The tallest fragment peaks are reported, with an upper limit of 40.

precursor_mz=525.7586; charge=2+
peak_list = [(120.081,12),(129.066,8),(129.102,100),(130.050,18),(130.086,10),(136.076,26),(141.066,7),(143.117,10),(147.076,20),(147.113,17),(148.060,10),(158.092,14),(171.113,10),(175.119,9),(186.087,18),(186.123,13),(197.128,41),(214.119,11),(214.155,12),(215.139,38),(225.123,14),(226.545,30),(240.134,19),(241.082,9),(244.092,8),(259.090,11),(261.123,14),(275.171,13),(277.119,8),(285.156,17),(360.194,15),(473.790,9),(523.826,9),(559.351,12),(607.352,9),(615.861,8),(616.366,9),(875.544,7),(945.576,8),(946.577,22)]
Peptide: QLEEFEKQ
Confidence in the match: 0.40
Other contenders: none found
Observed mass: 1049.503 Da
Identified fragments:
147.076 → y1
275.171 → y2
129.066 → y1-H2O
130.050 → y1-NH3
225.123 → b2-NH3
214.155 → a2
120.081 → F immonium

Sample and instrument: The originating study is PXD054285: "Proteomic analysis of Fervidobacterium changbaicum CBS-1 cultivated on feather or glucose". Material from Fervidobacterium changbaicum was analysed. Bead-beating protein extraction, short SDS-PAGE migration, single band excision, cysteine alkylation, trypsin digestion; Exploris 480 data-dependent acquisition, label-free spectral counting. The enzyme used for digestion was trypsin. Acquisition was done on Orbitrap Exploris 480.